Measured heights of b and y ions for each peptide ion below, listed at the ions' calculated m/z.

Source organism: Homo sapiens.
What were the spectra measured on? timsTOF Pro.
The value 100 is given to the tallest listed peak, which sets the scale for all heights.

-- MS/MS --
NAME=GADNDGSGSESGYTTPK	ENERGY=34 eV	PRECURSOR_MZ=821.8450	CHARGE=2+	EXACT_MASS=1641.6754
345.21 : 41 [y(3)]
446.26 : 17 [y(4)]
473.16 : 34 [b(5)]
609.32 : 23 [y(5)]
617.22 : 100 [b(7)]
753.38 : 23 [y(7)]
882.42 : 47 [y(8)]
1026.47 : 53 [y(10)]
1170.53 : 17 [y(12)]

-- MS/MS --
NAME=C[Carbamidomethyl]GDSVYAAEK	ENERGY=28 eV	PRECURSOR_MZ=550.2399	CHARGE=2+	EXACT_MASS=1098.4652
218.06 : 100 [b(2)]
276.16 : 36 [y(2)]
333.09 : 33 [b(3)]
347.19 : 61 [y(3)]
418.23 : 45 [y(4)]
420.12 : 42 [b(4)]
581.29 : 98 [y(5)]
680.36 : 54 [y(6)]
682.25 : 20 [b(6)]
753.29 : 37 [b(7)]
767.39 : 87 [y(7)]
824.32 : 28 [b(8)]
882.42 : 55 [y(8)]
939.44 : 32 [y(9)]

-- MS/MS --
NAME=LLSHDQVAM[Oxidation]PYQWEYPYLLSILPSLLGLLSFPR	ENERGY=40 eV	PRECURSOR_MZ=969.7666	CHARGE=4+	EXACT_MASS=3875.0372
419.24 : 55 [y(3)]
506.27 : 30 [y(4)]
600.36 : 67 [y(11)²⁺]
619.36 : 100 [y(5)]
694.35 : 72 [b(6)]
732.44 : 54 [y(6)]
789.46 : 75 [y(7)]
793.42 : 82 [b(7)]
1011.49 : 47 [b(9)]
1015.63 : 46 [y(9)]
1102.66 : 40 [y(10)]
1199.71 : 24 [y(11)]

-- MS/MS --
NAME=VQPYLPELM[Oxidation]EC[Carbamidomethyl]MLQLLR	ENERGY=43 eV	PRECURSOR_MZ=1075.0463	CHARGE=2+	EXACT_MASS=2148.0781
401.29 : 66 [y(3)]
488.25 : 67 [b(4)]
529.35 : 41 [y(4)]
601.33 : 100 [b(5)]
698.39 : 5 [b(6)]
940.51 : 43 [b(8)]
1062.54 : 18 [y(8)]
1087.55 : 24 [b(9)]
1548.76 : 34 [y(12)]

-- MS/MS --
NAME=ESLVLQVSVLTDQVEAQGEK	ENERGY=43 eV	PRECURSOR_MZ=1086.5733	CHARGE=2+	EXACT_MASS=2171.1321
276.16 : 62 [y(2)]
330.17 : 42 [b(3)]
333.18 : 78 [y(3)]
429.23 : 33 [b(4)]
532.27 : 19 [y(5)]
661.32 : 38 [y(6)]
670.38 : 23 [b(6)]
760.38 : 23 [y(7)]
769.45 : 100 [b(7)]
856.48 : 18 [b(8)]
888.44 : 17 [y(8)]
955.55 : 49 [b(9)]
1068.63 : 11 [b(10)]
1104.52 : 39 [y(10)]
1169.68 : 42 [b(11)]
1217.60 : 32 [y(11)]
1284.70 : 25 [b(12)]
1316.67 : 30 [y(12)]
1403.70 : 9 [y(13)]
1630.83 : 39 [y(15)]

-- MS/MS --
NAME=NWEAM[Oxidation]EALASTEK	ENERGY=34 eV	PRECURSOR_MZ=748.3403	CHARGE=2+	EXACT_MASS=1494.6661
301.13 : 100 [b(2)]
430.17 : 72 [b(3)]
464.24 : 93 [y(4)]
501.21 : 8 [b(4)]
648.36 : 57 [y(6)]
777.29 : 55 [b(6)]
848.44 : 63 [y(8)]
995.47 : 29 [y(9)]
1066.51 : 59 [y(10)]
1195.55 : 50 [y(11)]

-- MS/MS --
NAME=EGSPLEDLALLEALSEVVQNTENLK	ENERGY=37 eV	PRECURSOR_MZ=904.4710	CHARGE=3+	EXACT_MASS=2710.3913
260.20 : 39 [y(2)]
484.24 : 22 [b(5)]
503.28 : 23 [y(4)]
587.31 : 36 [y(10)²⁺]
604.33 : 57 [y(5)]
613.28 : 25 [b(6)]
630.83 : 40 [y(11)²⁺]
718.37 : 32 [y(6)]
722.89 : 29 [y(13)²⁺]
728.31 : 43 [b(7)]
841.39 : 39 [b(8)]
846.43 : 43 [y(7)]
900.49 : 100 [y(16)²⁺]
912.43 : 26 [b(9)]
945.50 : 47 [y(8)]
1025.52 : 31 [b(10)]
1044.57 : 5 [y(9)]
1138.60 : 33 [b(11)]
1173.61 : 22 [y(10)]
1260.64 : 31 [y(11)]
1267.64 : 25 [b(12)]
1373.73 : 34 [y(12)]